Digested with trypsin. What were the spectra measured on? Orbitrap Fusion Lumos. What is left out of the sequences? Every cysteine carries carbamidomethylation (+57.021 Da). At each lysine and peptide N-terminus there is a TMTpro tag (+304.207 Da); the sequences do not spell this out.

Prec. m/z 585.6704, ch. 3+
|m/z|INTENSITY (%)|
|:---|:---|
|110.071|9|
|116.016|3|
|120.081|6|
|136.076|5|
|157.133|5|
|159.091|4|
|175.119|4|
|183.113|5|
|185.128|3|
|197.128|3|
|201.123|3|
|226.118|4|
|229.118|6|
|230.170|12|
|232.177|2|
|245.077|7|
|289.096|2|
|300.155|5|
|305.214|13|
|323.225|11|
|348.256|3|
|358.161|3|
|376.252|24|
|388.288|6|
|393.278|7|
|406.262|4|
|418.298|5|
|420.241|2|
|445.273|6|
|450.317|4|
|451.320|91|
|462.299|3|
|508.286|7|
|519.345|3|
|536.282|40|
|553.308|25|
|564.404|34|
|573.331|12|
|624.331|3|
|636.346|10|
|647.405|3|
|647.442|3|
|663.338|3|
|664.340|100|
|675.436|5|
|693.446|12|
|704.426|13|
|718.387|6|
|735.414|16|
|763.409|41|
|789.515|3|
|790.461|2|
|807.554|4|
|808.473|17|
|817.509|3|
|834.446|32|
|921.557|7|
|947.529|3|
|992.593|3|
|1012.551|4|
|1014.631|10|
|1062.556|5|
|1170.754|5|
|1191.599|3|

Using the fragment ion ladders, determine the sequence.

Since the precursor at m/z 585.6704 has charge 3+, its neutral mass is 1753.989 Da.

y fragments, read from the C-terminus, starting with one water and one proton (19.018):
y1 451.320: +432.302 = K(+304.21)
y2 564.404: +113.084 = L/I
y3 693.446: +129.042 = E
y4 808.473: +115.027 = D
y5 921.557: +113.084 = L/I
y6 992.593: +71.036 = A
Remainder from the last y ion to MH+: 762.40 = an unassigned stretch

b series, read from the N-terminus, beginning at a proton (1.007):
b1 376.252: +375.245 = A with the terminal +304.21
b2 536.282: +160.030 = C(+57.02)
b3 664.340: +128.058 = Q
b4 763.409: +99.069 = V
b5 834.446: +71.037 = A
b6 947.529: +113.083 = L/I
b7 1062.556: +115.027 = D
b8 1191.599: +129.043 = E
Step from the final b ion to the whole peptide (MH+ - H2O): 545.39 = possibly K(+304.21) + L/I

Match = ACQVALDEIK, mass (calc.) = 1753.989 Da. The masses do not tell L from I, so that choice is not read from the ladders.

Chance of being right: 0.99
Labelled peaks: 664.340: b(3) | 451.320: y(1) | 763.409: b(4) | 536.282: b(2) | 564.404: y(2) | 834.446: b(5) | 376.252: b(1) | 808.473: y(4) | 735.414: a(4) | 305.214: tag ion | 693.446: y(3) | 636.346: a(3) | 245.077: internal DE | 508.286: a(2) | 921.557: y(5) | 229.118: internal LD | 300.155: internal ALD | 675.436: y(3)-18 | 1062.556: b(7) | 157.133: internal AL-28 | 992.593: y(6) | 185.128: internal AL | 947.529: b(6) | 358.161: internal LDE | 1191.599: b(8) | 201.123: internal LD-28 | 348.256: a(1) | 790.461: y(4)-18 | 289.096: internal CQ